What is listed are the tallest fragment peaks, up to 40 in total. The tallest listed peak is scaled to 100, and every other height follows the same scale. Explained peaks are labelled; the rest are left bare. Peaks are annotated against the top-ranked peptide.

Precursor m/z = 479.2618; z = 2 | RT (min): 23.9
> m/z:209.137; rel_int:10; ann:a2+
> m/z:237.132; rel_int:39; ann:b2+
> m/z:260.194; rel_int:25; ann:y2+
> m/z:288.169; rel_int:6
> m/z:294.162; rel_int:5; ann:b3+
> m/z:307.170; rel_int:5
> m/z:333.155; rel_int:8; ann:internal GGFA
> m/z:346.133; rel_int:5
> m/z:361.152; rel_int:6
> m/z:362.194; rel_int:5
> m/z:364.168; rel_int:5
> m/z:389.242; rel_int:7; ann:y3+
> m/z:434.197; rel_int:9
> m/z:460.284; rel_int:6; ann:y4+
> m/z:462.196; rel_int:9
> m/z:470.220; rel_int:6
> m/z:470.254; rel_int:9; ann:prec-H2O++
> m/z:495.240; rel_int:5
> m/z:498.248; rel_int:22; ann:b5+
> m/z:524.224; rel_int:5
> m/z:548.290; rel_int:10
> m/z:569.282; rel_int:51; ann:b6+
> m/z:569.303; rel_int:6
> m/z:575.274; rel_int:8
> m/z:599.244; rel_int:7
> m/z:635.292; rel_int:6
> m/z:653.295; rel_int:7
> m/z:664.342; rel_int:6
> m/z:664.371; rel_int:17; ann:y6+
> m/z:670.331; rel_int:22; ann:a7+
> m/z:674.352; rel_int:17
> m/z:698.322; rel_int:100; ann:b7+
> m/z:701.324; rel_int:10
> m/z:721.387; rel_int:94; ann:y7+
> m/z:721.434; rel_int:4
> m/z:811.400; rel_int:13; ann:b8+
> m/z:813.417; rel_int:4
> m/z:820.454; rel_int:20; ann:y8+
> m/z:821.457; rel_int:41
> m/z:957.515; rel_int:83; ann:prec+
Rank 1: HVGGFAEIK (firm, 99%)
Elemental formula: C44H68N12O12
Calculated mass: 956.5080 Da
Mass error: +1.1 ppm
Matched intensity: 73%
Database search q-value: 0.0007
Neutral mass: 956.509 Da

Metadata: Organism of origin: Flavobacterium johnsoniae. Conditions of this sample: medium: CYE medium. Proteins were proteolysed with trypsin. MS/MS acquired on timsTOF Pro.